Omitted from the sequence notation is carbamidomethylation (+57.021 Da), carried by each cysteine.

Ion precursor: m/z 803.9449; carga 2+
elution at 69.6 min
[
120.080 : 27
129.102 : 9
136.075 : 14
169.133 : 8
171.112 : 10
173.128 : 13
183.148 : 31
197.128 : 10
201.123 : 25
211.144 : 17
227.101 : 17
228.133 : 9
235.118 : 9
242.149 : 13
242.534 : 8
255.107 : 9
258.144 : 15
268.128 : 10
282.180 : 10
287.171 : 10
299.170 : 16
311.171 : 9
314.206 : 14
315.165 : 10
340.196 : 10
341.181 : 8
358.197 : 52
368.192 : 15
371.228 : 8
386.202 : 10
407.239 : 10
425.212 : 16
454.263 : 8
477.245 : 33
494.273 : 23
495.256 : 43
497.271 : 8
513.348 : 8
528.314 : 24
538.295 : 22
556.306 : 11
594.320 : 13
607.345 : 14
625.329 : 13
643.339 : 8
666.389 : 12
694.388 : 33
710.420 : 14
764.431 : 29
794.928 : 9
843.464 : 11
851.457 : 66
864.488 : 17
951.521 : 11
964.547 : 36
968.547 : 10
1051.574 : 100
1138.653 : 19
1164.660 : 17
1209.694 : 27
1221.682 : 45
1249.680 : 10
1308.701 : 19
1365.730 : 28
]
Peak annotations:
- int GL, 171.112
- int LS-CO, 173.128
- int LS, 201.123
- int PE, 227.101
- int GLG, 228.133
- int HP, 235.118
- b3, 242.149
- int LGS, 258.144
- b4, 299.170
- int LSL, 314.206
- int GLGS, 315.165
- y3, 358.197
- b5-H2O, 368.192
- int GLSL, 371.228
- b5, 386.202
- int GLVH, 407.239
- b6-H2O, 425.212
- y4-H2O, 477.245
- y4, 495.256
- a7, 528.314
- b7-H2O, 538.295
- b7, 556.306
- y5, 594.320
- b8-H2O, 625.329
- b8, 643.339
- y7, 764.431
- precursor-H2O(2+), 794.928
- b10, 843.464
- y8, 851.457
- y9, 964.547
- y10, 1051.574
- y11, 1164.660
- y12, 1221.682
- b14, 1249.680
- y13, 1308.701
- y14, 1365.730
Suggested sequence: AGLGSGLSLSGLVHPEL
Posterior probability: 0.99
Modifications: none; Chemical formula: C71H119N19O23; Calculated mass: 1605.8726 Da; Share of listed intensity explained: 67%; Protein: Very long-chain specific acyl-CoA dehydrogenase, mitochondrial (ACADVL, P49748); Position in protein: 513-529; Neutral mass: 1605.875 Da; Order not fixed by the main ion series: A1-L3, G11-L12, P15-L17

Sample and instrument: The material is from Homo sapiens. Steady-state SILAC comparison of autophagy-deficient (Atg5 knockout) and wild-type primary human fibroblasts. Heavy-labeled wild-type cells with vector were mixed 1:1 with unlabeled Atg5-/- cells from quiescent cultures, then fractionated and analyzed by LC-MS/MS. Sample conditions: run type: fraction series; material: primary fibroblasts, quiescent; genotype: mixed 1:1: Atg5 knockout and wild type with vector; method: SILAC 13C6 Arg/Lys heavy (wild type) vs light (Atg5-/-), high-pH fractionation, Q Exactive; silac mix: heavy wild type plus vector, light Atg5-/-; fraction: fraction 6. Fragmentation | HCD.